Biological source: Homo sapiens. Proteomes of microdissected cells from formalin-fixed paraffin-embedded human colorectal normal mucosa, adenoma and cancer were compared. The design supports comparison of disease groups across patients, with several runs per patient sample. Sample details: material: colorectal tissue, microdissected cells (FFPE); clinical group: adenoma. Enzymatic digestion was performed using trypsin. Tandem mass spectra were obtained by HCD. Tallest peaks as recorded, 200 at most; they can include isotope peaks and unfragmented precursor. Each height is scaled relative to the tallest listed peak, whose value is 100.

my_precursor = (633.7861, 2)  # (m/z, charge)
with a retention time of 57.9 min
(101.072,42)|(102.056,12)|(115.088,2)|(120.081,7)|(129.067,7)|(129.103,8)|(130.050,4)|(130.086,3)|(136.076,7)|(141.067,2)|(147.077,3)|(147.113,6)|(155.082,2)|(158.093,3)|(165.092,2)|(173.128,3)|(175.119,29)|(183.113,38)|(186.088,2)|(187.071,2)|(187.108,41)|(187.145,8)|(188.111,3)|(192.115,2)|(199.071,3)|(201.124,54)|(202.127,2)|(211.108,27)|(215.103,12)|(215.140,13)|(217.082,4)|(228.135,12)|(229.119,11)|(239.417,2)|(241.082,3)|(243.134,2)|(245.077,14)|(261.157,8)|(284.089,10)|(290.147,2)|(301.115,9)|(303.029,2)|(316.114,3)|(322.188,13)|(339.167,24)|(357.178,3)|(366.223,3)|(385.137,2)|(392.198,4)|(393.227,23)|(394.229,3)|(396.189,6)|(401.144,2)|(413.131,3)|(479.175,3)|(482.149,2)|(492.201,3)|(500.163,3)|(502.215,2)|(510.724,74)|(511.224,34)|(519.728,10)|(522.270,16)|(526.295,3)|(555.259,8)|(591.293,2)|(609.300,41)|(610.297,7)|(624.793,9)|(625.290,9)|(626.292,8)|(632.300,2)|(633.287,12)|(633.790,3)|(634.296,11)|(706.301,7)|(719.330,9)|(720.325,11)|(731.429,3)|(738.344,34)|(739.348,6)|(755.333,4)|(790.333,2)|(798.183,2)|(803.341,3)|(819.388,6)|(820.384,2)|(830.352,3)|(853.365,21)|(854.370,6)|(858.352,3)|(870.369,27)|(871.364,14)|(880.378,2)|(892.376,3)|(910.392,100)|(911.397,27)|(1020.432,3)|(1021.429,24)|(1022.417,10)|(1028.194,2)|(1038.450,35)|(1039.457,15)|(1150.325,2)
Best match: EVQGN(deam)ESEAFR [secure]
Molecular formula: C52H79N15O22
Calculated monoisotopic mass: 1265.5524 Da
Cleavages seen: 9 of 10
Measured neutral mass: 1265.558 Da
Fragment matches: 101.072: immonium Q, 102.056: a(1), 120.081: immonium F, 158.093: y(1)-NH3, 175.119: y(1), 186.088: QG internal, 199.071: ES-H2O internal, 201.124: a(2), 202.127: a(2) M+1, 211.108: b(2)-H2O, 217.082: ES internal, 228.135: VQ internal, 229.119: b(2), 245.077: N(deam)E internal, 301.115: QGN(deam) internal, 322.188: y(2), 339.167: b(3)-H2O, 357.178: b(3), 393.227: y(3), 394.229: y(3) M+1, 396.189: b(4)-H2O, 510.724: y(9)-H2O(2+), 511.224: y(9)-H2O(2+) M+1, 519.728: y(9)(2+), 522.270: y(4), 591.293: y(5)-H2O, 609.300: y(5), 720.325: y(6)-H2O, 738.344: y(6), 739.348: y(6) M+1, 853.365: y(7), 854.370: y(7) M+1, 892.376: y(8)-H2O, 910.392: y(8), 911.397: y(8) M+1, 1020.432: y(9)-H2O, 1021.429: y(9)-NH3, 1038.450: y(9), 1039.457: y(9) M+1